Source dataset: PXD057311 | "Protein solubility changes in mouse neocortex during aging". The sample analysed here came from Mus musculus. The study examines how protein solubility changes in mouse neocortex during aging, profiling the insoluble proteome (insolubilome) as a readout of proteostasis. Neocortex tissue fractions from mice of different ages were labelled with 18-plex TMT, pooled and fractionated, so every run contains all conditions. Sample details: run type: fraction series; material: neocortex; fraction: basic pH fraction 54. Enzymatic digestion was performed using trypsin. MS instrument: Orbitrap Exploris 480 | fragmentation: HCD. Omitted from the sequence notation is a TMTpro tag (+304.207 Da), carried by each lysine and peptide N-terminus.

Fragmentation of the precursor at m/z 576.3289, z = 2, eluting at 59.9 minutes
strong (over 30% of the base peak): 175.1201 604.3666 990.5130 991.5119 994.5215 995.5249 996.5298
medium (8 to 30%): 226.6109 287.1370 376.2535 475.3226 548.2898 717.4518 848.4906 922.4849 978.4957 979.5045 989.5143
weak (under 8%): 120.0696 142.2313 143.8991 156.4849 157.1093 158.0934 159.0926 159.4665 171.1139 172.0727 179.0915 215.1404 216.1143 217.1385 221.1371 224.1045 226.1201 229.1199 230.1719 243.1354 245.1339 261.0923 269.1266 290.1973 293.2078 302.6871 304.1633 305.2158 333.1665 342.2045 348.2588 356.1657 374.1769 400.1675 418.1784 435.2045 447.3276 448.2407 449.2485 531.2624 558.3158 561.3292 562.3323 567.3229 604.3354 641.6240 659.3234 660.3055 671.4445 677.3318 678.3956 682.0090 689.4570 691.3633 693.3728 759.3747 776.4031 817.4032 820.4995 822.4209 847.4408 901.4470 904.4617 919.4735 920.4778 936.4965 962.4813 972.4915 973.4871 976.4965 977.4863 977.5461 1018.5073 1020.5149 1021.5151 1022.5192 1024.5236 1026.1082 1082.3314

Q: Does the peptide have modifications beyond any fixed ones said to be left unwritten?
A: None to report.

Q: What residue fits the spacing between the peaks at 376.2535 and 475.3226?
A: Peak-to-peak difference 99.0691; matches valine (V), residue mass 99.0684.

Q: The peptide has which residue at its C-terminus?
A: Residue: arginine (R).

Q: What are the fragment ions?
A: y1-H2O 157.1093, y1-NH3 158.0934, y1 175.1201, y2-NH3 287.1370, y2 304.1633, cleaved tag 305.2158, internal VEL 342.2045, a1 348.2588, internal ELM-H2O 356.1657, internal ELM 374.1769, b1 376.2535, y3-NH3 418.1784, y3 435.2045, a2 447.3276, b2 475.3226, y4-NH3 531.2624, y4 548.2898, prec-H2O^2+ 567.3229, b3 604.3666, y5-H2O 659.3234, y5-NH3 660.3055, y5 677.3318, a4 689.4570, b4 717.4518, y6-NH3 759.3747, y6 776.4031, a5 820.4995, b5 848.4906

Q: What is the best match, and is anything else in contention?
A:
  AVELMER 99%

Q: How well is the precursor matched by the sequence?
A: The mass error is +7.9 ppm, as the calculated m/z is 576.3243.

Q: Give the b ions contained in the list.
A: b1, b2, b3, b4 and b5.

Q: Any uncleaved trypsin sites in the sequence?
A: None.

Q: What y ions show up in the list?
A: y1, y2, y3, y4, y5 and y6.